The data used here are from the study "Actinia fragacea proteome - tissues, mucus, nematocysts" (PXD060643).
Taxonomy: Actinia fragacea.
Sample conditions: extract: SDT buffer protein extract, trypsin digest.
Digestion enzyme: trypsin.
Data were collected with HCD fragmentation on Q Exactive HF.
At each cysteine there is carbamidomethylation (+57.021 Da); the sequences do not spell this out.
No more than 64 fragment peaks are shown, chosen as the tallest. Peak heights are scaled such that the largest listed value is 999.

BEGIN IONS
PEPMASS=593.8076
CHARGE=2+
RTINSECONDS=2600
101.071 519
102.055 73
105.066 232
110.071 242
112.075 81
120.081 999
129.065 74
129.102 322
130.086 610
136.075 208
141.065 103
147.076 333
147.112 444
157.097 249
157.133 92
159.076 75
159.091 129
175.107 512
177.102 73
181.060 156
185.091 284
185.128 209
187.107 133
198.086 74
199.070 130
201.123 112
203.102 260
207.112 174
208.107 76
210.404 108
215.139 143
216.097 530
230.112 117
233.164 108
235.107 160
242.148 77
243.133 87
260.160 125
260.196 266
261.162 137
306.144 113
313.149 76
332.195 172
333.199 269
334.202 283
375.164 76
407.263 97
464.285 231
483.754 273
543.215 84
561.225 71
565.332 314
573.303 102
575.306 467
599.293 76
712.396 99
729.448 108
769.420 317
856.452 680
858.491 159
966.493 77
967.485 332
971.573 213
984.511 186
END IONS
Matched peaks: 147.112 y1 | 260.196 y2 | 407.263 y3 | 464.285 y4 | 565.332 y5 | 712.396 y6 | 769.420 y7 | 856.452 y8 | 984.511 y9 | 203.102 b2 | 129.102 y1-H2O | 130.086 y1-NH3 | 966.493 y9-H2O | 967.485 y9-NH3 | 483.754 y9-H2O^2 | 185.091 b2-H2O | 313.149 b3-H2O | 175.107 a2 | 141.065 int. TG-H2O | 159.076 int. TG | 198.086 int. QS-H2O | 216.097 int. QS | 230.112 int. TQ | 306.144 int. GFT | 101.071 Imm-Q | 120.081 Imm-F
Interpretation: TTQSGFTGFLK (0.99)
Mods: none | Calculated monoisotopic mass: 1185.6030 Da | Intensity explained: 58% | Measured neutral mass: 1185.601 Da